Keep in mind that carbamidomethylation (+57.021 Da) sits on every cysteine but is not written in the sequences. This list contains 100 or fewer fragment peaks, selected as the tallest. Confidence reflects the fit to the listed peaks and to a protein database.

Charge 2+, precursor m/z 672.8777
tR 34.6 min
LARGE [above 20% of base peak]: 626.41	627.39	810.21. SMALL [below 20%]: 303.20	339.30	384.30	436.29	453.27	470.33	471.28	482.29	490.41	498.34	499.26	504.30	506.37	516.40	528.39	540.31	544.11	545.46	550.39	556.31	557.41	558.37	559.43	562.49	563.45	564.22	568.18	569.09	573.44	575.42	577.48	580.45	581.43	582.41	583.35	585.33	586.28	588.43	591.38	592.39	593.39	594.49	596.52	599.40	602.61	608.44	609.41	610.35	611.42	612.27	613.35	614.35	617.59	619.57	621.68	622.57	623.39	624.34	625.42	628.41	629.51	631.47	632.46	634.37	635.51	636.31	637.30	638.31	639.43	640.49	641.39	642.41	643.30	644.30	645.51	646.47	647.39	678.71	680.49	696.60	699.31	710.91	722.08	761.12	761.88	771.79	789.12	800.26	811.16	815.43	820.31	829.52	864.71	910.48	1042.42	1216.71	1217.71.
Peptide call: KSSNVNAVLEVGK
Probability: 99%
Modifications: none; Elemental formula: C57H101N17O20; Explained intensity: 5%; Cleavages seen: 3 of 12; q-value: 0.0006; Protein's organism: Trypanosoma cruzi
Peaks accounted for: [(644.30, "y6"), (800.26, "b8"), (829.52, "y8"), (910.48, "y9-18"), (1042.42, "y10 or b10")]

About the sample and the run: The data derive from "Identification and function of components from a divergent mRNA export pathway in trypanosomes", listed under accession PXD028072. In terms of species, the sample is from Trypanosoma cruzi Dm28c. Recorded for this sample: strain: Dm28c; treatment: pull-down bait TcSub2. Protease: trypsin. Source instrument: LTQ Orbitrap XL ETD. Expect fragment mass errors of up to 0.5 m/z.